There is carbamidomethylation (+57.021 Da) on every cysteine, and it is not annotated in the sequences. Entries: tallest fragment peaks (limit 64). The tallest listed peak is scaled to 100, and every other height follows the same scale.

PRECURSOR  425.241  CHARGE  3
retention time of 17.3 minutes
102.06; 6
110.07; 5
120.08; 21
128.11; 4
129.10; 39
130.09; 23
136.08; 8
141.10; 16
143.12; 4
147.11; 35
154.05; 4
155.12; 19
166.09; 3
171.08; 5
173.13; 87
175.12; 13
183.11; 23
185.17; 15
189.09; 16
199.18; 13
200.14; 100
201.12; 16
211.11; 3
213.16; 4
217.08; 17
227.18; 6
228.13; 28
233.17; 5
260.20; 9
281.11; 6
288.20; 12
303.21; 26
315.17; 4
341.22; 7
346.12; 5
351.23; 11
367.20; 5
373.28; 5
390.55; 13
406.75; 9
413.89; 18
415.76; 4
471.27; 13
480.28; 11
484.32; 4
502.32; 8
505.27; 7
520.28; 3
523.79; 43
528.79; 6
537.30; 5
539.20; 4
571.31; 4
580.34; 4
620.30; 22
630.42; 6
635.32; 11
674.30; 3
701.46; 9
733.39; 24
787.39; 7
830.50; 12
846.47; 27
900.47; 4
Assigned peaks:
- y1 +K, 147.11
- y2 +I, 260.20
- y3 +L, 373.28
- y4 +E, 502.32
- y5 +K, 630.42
- y6 +A, 701.46
- y6++, 351.23
- y7 +E, 830.50
- y7++, 415.76
- y8++ +E, 480.28
- y9++ +S, 523.79
- y10++ +I, 580.34
- b2 +NI, 228.13
- b3 +S, 315.17
- y1-H2O, 129.10
- y1-NH3, 130.09
- y4-H2O, 484.32
- y7-H2O++, 406.75
- y8-H2O++, 471.27
- b2-NH3, 211.11
- a2, 200.14
- int SEE, 346.12
- immonium E, 102.06
Top candidate: NISEEAKELIK
Confidence: high
Not ruled out: none found
Modified residues: none
Formula: C55H96N14O20
Theoretical neutral mass: 1272.6925 Da
Explained intensity: 43%
Bonds covered: 10 of 10
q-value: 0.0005
Organism: Plasmodium falciparum
Order taken from the database: none

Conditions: The sample originates from Plasmodium falciparum 3D7. Conditions of this sample: strain: 3D7; material: gametocytes; extract: acid-extracted histones, in-gel digest. The proteins had been digested by trypsin. Acquisition was done on Q Exactive Plus.